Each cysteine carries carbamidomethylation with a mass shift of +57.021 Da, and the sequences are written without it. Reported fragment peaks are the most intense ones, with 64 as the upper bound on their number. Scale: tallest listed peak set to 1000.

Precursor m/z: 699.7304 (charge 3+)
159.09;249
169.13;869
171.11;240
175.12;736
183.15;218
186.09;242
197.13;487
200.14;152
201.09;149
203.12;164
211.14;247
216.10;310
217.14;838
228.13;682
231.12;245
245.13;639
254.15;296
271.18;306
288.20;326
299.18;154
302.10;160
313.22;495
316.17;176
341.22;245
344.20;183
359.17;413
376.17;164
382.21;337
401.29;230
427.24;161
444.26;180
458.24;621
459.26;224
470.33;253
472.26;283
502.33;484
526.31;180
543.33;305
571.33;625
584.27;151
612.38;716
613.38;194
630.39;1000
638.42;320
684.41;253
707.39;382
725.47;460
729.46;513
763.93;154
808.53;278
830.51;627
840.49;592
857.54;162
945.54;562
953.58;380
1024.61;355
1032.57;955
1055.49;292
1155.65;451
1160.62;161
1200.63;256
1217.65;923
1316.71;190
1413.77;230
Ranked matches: {"IGGIMVLPVGQSDTVQTLIR": "99%"}
From protein: Protein-L-isoaspartate O-methyltransferase (pcm, Q5LQ09)
Residues: 167-186
Species: Ruegeria pomeroyi
Precursor neutral mass: 2096.169 Da
Order taken from the database: I1-G2
Peaks accounted for:
169.13: int(PV-CO)
171.11: b2
175.12: y1
183.15: int(LP-CO)
186.09: int(GQ)
197.13: int(PV)
200.14: a3
203.12: int(MV-CO)
211.14: int(LP)
216.10: int(QS)
228.13: b3
231.12: int(MV)
254.15: int(PVG)
271.18: y2-NH3
288.20: y2
313.22: a4
341.22: b4
344.20: int(IMV)
359.17: int(GGIM)
382.21: int(PVGQ)
401.29: y3
444.26: a5
472.26: b5
502.33: y4
543.33: a6
571.33: b6
584.27: int(PVGQSD)
612.38: y5-H2O
630.39: y5
684.41: b7
707.39: y13++
729.46: y6
763.93: y14++
830.51: y7
945.54: y8
1032.57: y9
1160.62: y10
1200.63: y11-NH3
1217.65: y11
1316.71: y12
1413.77: y13
Probable second peptide in the scan: MIMALDLPVQLR, charge 2, m/z 700.39; its peaks: b2 245.13, b3 376.17, y6 725.47, y7 840.49, y8 953.58, y9 1024.61, y10 1155.65

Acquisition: The study covers Alteromonas macleodii and Ruegeria pomeroyi DSS-3. Experimental condition: strain: DSS-3; material: cells; medium: glucose + acetate. Digestion of the proteins employed trypsin. For these measurements the instrument was Orbitrap Fusion.